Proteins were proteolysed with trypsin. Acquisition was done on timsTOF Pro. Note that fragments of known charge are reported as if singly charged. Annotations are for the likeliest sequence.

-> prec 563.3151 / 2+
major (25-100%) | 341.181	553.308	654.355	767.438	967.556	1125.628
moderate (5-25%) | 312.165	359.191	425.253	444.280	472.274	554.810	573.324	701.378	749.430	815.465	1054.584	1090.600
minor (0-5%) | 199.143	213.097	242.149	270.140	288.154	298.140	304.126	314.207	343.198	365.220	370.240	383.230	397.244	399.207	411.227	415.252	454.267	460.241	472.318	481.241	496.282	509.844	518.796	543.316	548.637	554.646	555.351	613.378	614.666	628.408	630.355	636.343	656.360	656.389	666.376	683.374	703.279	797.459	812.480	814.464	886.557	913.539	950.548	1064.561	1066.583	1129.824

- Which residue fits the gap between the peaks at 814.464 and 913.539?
  The difference is 99.075, which corresponds to valine (V), residue mass 99.068.

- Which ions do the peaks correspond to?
  y2 213.097, int(GAI) 242.149, int(SK(+72.02)) 288.154, y3 312.165, int(K(+72.02)L) 314.207, b3-18 341.181, int(LTGA) 343.198, b3 359.191, int(K(+72.02)LT-18) 397.244, int(K(+72.02)LT) 415.252, y4 425.253, a4 444.280, b4-18 454.267, b4 472.274, y5 496.282, y10-18^2 518.796, y6 553.308, precursor-17^2 554.810, b5 573.324, y7-18 636.343, y7 654.355, b7-18 683.374, b7 701.378, y8-18 749.430, y8 767.438, b8 814.464, b9 913.539, y9 967.556, y10 1054.584, precursor 1125.628

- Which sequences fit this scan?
  1. ASK(+72.02)LTGAIVGH, 90%

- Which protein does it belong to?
  Probable D-lactate dehydrogenase, mitochondrial (Ldhd, Q7TNG8), residues 388 to 398.

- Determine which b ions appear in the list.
  b3, b4, b5, b7, b8 and b9.